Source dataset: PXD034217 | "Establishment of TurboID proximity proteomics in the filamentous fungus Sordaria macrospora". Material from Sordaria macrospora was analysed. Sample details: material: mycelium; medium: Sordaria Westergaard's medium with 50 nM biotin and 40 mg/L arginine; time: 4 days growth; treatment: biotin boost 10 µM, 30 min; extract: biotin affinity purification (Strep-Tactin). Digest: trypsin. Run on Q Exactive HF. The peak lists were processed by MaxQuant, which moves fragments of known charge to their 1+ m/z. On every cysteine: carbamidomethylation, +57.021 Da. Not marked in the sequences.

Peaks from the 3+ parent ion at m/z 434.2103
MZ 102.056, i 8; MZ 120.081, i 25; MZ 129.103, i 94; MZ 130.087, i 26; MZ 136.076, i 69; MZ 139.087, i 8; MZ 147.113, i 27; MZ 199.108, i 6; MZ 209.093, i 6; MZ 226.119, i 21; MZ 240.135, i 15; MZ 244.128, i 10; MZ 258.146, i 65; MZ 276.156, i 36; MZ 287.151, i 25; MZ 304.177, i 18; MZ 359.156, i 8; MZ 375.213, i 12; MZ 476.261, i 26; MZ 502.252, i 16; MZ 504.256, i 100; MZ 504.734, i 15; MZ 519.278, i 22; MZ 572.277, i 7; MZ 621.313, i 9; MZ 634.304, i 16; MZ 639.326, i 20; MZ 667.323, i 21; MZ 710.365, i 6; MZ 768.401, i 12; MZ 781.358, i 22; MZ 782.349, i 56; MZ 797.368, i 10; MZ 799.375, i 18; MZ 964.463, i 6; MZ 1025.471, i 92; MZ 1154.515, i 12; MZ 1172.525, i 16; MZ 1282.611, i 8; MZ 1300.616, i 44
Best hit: FRAEYDKDEK, almost certain, 99%
Mods: none | Formula: C57H85N15O20 | Theoretical neutral mass: 1299.6095 Da | Share of listed intensity explained: 83% | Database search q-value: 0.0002 | Protein's organism: Sordaria macrospora | Neutral mass: 1299.609 Da | Residues whose order the peaks leave open: F1-R2, K7-D8
Fragment ions: 102.06 [E immonium] | 120.08 [F immonium] | 129.10 [y1-H2O+] | 130.09 [y1-NH3+] | 136.08 [Y immonium] | 147.11 [y1+] | 244.13 [internal DK] | 258.15 [y2-H2O+] | 276.16 [y2+] | 287.15 [b2-NH3+] | 304.18 [b2+] | 359.16 [internal DKD] | 375.21 [b3+] | 476.26 [a4+] | 502.25 [y4-NH3+] | 504.26 [b4+] | 519.28 [y4+] | 634.30 [y5+] | 639.33 [a5+] | 667.32 [b5+] | 782.35 [b6+] | 797.37 [y6+] | 1025.47 [b8+] | 1154.52 [b9+] | 1300.62 [prec+]